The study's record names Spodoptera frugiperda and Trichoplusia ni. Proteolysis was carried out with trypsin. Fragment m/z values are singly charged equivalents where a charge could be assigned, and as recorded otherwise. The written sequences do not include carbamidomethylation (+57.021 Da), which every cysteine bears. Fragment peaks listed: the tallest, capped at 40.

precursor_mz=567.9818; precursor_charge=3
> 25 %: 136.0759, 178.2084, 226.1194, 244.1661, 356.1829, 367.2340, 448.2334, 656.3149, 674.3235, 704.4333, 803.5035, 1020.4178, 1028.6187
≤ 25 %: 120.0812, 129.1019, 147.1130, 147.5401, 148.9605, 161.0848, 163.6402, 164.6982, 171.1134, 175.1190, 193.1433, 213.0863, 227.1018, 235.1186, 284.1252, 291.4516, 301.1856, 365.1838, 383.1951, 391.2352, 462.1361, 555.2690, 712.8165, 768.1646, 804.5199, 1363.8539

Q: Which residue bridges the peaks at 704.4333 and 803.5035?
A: They sit 99.0702 apart, and that matches valine (V) (residue mass 99.0684).

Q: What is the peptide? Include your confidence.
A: HPNVPEPQVSLIFPK
How sure: 99%
Competing matches: none in contention

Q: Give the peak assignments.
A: 120.0812 is F immonium | 129.1019 is y1-H2O | 147.1130 is y1 | 226.1194 is internal PQ | 227.1018 is internal PE | 235.1186 is b2 | 244.1661 is y2 | 391.2352 is y3 | 448.2334 is b4 | 656.3149 is b6-H2O | 674.3235 is b6 | 704.4333 is y6 | 803.5035 is y7 | 1028.6187 is y9

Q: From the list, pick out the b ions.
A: b2, b4 and b6.

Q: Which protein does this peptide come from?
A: Uncharacterized protein LOC118266819 (LOC118266819, A0A9R0D0V6, Spodoptera frugiperda), residues 140 to 154; it is shared, with other genes numbering 2.